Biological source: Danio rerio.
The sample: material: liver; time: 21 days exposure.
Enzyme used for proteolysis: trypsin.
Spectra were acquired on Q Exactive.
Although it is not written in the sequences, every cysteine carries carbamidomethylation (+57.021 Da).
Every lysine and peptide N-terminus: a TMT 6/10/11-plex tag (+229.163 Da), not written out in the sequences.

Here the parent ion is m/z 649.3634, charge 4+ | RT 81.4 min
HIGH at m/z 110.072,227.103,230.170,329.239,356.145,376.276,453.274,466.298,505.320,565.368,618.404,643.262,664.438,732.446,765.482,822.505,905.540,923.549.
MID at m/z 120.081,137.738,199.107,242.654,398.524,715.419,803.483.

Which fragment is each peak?
376.276 y_1; 505.320 y_2; 618.404 y_3; 732.446 y_4; 803.483 y_5; 329.239 b_1; 466.298 b_2; 565.368 b_3; 664.438 b_4; 765.482 b_5; 822.505 b_6; 923.549 b_7; 715.419 y_4-NH3; 905.540 b_7-H2O; 453.274 b_7-H2O 2+; 199.107 int. TP; 227.103 int. PE; 356.145 int. PEE; 643.262 int. PEETAD; 110.072 imm. H; 230.170 intact tag

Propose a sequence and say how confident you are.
{"VHVVTGTPEETADLLANLEK": "almost certain"}

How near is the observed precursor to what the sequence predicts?
Taking 649.3665 as the calculated m/z, the error equals -4.8 ppm.

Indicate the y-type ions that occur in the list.
y1, y2, y3, y4 and y5.